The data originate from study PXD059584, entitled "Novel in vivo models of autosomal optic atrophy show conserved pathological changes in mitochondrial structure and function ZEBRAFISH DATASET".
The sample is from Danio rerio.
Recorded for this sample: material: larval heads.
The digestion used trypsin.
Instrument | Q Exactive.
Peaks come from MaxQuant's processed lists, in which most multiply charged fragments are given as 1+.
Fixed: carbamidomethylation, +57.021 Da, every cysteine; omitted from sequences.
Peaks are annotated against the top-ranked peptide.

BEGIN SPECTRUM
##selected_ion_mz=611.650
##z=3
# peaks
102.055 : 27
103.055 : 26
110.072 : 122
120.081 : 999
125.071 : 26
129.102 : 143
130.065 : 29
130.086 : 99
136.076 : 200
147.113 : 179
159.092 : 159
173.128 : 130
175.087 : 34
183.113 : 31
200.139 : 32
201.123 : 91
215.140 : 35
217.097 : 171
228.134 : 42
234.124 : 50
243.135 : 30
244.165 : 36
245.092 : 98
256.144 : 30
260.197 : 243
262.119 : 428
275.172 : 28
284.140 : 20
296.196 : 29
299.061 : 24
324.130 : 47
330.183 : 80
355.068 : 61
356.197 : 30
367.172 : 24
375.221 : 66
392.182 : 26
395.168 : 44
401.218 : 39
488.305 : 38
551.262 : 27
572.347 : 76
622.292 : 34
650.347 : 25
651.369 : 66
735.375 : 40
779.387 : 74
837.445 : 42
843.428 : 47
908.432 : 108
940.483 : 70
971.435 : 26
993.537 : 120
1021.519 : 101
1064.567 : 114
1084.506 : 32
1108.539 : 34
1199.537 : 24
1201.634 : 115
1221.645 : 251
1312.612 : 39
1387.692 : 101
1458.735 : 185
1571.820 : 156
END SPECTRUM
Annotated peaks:
- 147.113: y1
- 260.197: y2
- 375.221: y3
- 488.305: y4
- 651.369: y5
- 837.445: y6
- 993.537: y8
- 1064.567: y9
- 1201.634: y10
- 1387.692: y12
- 1571.820: y14
- 843.428: y15^2
- 262.119: b2
- 1458.735: b13
- 129.102: y1-18
- 130.086: y1-17
- 245.092: b2-17
- 234.124: a2
- 200.139: internal NL-28
- 228.134: internal NL
- 324.130: internal GEH
- 392.182: internal YLD
- 395.168: internal AGEH
- 102.055: imm. E
- 110.072: imm. H
- 120.081: imm. F
- 136.076: imm. Y
- 159.092: imm. W
Likeliest peptide: FNLAGEHAGVWYLDLK
Estimated confidence: high
Molecular formula: C87H125N21O23 | Intensity explained: 67% | Bonds covered: 12 of 15 | Source protein: Hydroxysteroid dehydrogenase-like protein 2 (hsdl2, Q6P5L8) | Location: 332-347 | Species: Danio rerio | Residues the ladder does not order: L3-A4, G5-E6, G9-V10